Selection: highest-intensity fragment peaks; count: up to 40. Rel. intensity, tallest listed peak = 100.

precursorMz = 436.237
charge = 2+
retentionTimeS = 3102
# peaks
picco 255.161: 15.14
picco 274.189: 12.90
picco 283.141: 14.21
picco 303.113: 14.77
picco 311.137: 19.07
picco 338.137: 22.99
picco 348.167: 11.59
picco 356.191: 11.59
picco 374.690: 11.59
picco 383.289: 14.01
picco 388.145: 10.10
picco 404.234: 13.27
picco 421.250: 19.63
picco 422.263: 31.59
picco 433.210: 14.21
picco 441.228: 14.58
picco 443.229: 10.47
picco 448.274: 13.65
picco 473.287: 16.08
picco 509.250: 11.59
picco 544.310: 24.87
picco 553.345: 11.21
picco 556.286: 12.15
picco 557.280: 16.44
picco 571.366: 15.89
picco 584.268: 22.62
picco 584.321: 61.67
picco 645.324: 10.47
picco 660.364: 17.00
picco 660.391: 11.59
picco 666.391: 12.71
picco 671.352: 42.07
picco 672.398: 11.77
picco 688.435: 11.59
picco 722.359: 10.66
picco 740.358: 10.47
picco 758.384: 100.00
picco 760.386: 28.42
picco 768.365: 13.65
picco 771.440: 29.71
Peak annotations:
274.189  y2
338.137  int. SSY
404.234  y3-17
421.250  y3
433.210  b4-18
584.321  y4
671.352  y5
758.384  y6
Best match: LSSYFVR
Estimated probability: 99%
Close rivals: none in contention
Modifications: none | Theoretical neutral mass: 870.4600 Da | Explained intensity: 37% | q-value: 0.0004 | Source protein: Calcium permeable stress-gated cation channel 1 (SPAC2G11.09, Q09809) | Position in protein: 601-607 | Observed mass: 870.459 Da | Order not shown by the fragments: V6-R7

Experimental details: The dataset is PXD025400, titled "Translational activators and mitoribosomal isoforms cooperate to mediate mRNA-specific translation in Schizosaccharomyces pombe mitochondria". Material from Schizosaccharomyces pombe 927 was analysed. Sample details: material: mitochondria; extract: anti-cMyc immunoprecipitate. Digest: trypsin. Spectra from timsTOF Pro.